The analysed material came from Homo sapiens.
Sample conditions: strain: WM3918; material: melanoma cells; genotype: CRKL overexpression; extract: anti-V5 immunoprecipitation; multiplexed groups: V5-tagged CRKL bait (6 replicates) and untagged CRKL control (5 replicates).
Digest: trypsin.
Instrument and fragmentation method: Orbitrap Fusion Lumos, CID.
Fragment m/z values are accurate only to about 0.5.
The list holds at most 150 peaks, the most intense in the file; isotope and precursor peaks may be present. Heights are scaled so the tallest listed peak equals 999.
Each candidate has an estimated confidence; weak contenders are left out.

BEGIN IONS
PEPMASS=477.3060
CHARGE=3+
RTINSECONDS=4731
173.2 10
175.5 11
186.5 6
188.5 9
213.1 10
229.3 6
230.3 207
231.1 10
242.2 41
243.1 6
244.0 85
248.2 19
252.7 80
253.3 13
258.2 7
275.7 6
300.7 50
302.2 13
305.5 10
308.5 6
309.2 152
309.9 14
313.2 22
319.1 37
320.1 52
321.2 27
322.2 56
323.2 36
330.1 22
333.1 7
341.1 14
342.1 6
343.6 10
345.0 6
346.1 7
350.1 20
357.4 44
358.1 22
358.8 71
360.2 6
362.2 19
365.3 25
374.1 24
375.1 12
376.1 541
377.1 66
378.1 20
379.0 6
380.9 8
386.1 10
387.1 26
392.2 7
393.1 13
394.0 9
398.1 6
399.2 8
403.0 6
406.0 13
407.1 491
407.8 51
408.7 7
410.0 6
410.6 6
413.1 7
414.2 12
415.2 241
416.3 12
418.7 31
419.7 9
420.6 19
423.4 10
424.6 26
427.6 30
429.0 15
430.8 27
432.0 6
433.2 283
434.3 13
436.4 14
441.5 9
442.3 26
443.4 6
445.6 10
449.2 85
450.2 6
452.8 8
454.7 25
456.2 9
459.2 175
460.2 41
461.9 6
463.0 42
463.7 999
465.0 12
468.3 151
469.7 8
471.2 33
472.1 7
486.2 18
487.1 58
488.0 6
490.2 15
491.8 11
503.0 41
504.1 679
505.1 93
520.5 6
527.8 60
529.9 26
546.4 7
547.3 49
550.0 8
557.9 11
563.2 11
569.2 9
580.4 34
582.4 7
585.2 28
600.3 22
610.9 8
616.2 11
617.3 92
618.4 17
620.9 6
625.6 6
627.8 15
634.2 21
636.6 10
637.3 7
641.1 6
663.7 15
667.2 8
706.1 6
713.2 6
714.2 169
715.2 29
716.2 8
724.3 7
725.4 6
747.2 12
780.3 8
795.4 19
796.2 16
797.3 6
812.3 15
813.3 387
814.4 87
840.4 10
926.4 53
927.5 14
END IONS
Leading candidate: (tmt)-EIIEVLQK(tmt) (confidence 98%)
Chemical formula: C60[13C]8H118N12[15N]2O18; Theoretical neutral mass: 1428.8958 Da; Bond coverage: 5 of 7; From protein: Pumilio homolog 3 (PUM3, Q15397); Species: Homo sapiens; Residues the ladder does not order: E1-I3
Annotation:
- y3(2+), 309.2
- y4(2+), 358.8
- y1, 376.1
- y1 13C, 377.1
- b5(2+), 407.1
- b6(2+), 463.7
- y2-NH3, 487.1
- y2-NH3 13C, 488.0
- y2, 504.1
- y2 13C, 505.1
- b3, 585.2
- y3-NH3, 600.3
- y3, 617.3
- y3 13C, 618.4
- b4, 714.2
- b4 13C, 715.2
- b5, 813.3
- b5 13C, 814.4
- b6, 926.4
- b6 13C, 927.5